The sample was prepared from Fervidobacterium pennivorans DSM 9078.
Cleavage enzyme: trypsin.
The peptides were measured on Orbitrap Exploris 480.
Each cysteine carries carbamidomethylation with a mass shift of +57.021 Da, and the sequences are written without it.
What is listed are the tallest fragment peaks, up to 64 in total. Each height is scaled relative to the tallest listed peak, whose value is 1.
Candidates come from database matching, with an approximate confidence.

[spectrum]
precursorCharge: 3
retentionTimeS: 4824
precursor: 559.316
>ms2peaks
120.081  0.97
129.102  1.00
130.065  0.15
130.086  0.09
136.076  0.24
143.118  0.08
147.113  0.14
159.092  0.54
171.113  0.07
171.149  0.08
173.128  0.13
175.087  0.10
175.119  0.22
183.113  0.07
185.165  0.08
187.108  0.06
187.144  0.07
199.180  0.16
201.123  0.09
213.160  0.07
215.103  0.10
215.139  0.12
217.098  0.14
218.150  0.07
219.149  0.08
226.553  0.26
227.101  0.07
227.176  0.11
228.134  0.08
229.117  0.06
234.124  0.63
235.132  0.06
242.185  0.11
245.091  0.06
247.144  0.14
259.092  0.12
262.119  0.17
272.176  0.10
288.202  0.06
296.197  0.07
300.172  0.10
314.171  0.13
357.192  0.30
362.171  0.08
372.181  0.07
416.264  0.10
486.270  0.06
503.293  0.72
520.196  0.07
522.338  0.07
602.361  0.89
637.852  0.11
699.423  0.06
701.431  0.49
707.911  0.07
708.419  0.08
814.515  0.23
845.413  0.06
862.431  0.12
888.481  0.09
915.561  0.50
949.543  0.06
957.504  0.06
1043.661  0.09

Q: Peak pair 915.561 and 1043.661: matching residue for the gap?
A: Spacing 128.100 -> lysine (K), residue mass 128.095.

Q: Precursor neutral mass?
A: It comes to 1674.926 Da, via (m/z − 1.00728) × 3.

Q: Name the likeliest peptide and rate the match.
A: NFEELKTLVVSQIR
Confidence: very strong

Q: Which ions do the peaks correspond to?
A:
ion	m/z
immonium F	120.08
y5	602.36
y4	503.29
a2	234.12
y8	915.56
y6	701.43
y7	814.52
y1	175.12
b2	262.12
internal EE	259.09
internal TL	215.14
b7	862.43
internal LK	242.19
y3	416.26
y9	1043.66
internal LV-CO	185.17
internal TL-CO	187.14
y12²⁺	707.91
internal LV	213.16
y2	288.20
y4-NH3	486.27
b2-NH3	245.09
b8-H2O	957.50
internal VS	187.11

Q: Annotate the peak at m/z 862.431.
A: The annotation at m/z 862.431 is b7, which stands for the first 7 residues (NFEELKT), charge 1+.